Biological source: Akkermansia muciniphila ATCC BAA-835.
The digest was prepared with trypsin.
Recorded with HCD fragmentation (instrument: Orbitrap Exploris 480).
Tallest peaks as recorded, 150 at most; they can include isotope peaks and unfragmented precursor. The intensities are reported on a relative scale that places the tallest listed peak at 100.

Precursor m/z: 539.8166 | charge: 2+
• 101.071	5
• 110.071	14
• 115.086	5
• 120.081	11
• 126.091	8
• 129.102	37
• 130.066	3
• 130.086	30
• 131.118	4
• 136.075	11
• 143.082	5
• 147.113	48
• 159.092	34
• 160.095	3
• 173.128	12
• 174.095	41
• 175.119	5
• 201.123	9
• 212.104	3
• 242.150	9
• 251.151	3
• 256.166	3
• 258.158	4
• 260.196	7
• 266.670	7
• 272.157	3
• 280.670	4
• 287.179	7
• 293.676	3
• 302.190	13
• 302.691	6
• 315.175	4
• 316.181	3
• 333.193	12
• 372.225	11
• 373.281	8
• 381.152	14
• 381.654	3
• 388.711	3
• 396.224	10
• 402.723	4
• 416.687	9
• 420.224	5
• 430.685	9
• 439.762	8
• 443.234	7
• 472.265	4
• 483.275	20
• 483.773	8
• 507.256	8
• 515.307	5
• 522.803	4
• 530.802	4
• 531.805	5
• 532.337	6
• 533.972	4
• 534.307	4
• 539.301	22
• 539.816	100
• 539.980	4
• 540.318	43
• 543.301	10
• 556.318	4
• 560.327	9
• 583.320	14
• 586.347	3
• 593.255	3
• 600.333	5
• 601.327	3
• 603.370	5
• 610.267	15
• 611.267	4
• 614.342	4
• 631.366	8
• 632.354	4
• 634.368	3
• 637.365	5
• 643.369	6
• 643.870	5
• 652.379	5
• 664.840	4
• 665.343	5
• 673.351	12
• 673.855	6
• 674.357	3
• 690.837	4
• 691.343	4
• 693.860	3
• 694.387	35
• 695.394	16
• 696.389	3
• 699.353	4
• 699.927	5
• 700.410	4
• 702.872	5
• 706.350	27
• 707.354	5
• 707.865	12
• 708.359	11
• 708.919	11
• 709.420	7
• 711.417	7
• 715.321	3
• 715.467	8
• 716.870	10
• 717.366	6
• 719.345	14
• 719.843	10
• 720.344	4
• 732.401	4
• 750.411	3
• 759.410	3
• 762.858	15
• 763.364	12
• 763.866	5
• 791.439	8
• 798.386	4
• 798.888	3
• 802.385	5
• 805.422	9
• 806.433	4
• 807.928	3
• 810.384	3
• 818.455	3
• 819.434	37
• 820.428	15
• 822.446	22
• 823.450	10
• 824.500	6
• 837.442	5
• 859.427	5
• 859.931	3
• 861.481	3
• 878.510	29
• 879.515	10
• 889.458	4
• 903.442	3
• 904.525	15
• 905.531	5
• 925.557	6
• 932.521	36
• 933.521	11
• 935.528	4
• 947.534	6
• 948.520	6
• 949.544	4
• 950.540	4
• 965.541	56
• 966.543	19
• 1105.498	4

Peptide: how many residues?
The peptide has 9 residues.

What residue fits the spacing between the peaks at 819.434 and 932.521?
Here the gap is 113.087, a match for leucine or isoleucine (L/I) with its residue mass of 113.084.

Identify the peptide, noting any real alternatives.
ISYARDLLK
ID confidence: firm
Alternatives: none close

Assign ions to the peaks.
{"147.113": "y1", "260.196": "y2", "373.281": "y3", "878.510": "y7", "439.762": "y7^2", "965.541": "y8", "483.275": "y8^2", "201.123": "b2", "706.350": "b6", "819.434": "b7", "932.521": "b8", "129.102": "y1-18", "130.086": "y1-17", "861.481": "y7-17", "947.534": "y8-18", "948.520": "y8-17", "173.128": "a2", "791.439": "a7", "904.525": "a8", "539.816": "p^2", "136.075": "immonium Y", "483.773": "y8^2+i", "540.318": "p^2+i", "707.354": "b6+i", "879.515": "y7+i", "905.531": "a8+i", "933.521": "b8+i", "966.543": "y8+i"}
Probable second peptide in the scan: AALQGSYIVR [z=2] - b2 143.082, y1 175.119, b3 256.166, y5 637.365, b7 691.343, y6 694.387, y7 822.446, y8 935.528